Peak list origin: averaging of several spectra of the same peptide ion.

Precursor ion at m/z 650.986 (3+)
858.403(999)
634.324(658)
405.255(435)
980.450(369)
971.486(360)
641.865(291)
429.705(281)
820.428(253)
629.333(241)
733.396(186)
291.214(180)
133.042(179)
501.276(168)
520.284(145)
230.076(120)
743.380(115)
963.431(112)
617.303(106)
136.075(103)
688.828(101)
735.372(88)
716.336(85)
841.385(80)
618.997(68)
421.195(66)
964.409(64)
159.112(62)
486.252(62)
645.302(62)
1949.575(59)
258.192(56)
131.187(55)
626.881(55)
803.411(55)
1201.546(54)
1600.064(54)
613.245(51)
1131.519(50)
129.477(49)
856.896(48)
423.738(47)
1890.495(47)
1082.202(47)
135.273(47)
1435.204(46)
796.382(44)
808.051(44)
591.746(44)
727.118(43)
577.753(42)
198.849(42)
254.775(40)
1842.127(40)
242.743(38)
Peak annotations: 291.21 y1 +K[iTRAQ4plex]; 405.26 y2 +N; 520.28 y3 +D; 634.32 y4 +N; 733.40 y5 +V; 820.43 y6 +S; 980.45 y7 +C[Carbamidomethyl]; 258.19 b1 +[iTRAQ4plex]-I; 501.28 b3 +NE; 629.33 b4 +Q; 743.38 b5 +N; 858.40 b6 +D; 971.49 b7 +I; 1131.52 b8 +C[Carbamidomethyl]; 617.30 y4-NH3; 963.43 y7-NH3; 841.39 b6-NH3; 645.30 precursor-NH3^3; 230.08 ND internal; 133.04 immonium C(cam)
Interpretation: [iTRAQ4plex]-INEQNDIC[Carbamidomethyl]SVNDNK[iTRAQ4plex]
Probability: 0.99
Other possibilities: -
PTMs: an iTRAQ 4-plex tag on the N-terminus, carbamidomethylation on C8 and an iTRAQ 4-plex tag on K14 | Elemental formula: C73[13C]6H131N23[15N]2O30S | Bond coverage: 12 of 13

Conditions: Taxonomy: Plasmodium falciparum. For these spectra the fragmentation method was HCD.